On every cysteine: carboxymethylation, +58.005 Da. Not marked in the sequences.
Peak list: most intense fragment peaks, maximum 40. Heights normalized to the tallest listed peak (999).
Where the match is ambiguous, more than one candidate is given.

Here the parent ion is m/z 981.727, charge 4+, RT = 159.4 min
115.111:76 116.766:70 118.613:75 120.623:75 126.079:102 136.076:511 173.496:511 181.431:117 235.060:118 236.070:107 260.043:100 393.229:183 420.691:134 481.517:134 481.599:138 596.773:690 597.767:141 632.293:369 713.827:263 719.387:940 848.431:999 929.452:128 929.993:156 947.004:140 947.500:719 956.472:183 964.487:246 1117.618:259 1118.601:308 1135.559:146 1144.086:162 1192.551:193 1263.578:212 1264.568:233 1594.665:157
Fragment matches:
393.229 y(3)
719.387 y(6)
848.431 y(7)
947.500 y(8)
1117.618 y(10)
964.487 y(18) 2+
1192.551 b(12)
1263.578 b(13)
136.076 Y immonium
Peptide: ALCGFTEAAAQAAYLVGVSDPNSQAGQQGLVEPTQFAR
Chance of being right: 0.60
Neutral mass: 3922.879 Da

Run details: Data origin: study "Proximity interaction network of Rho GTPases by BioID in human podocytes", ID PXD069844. Source species: Homo sapiens. The peptides result from digestion with trypsin. The spectra were recorded on Orbitrap Fusion.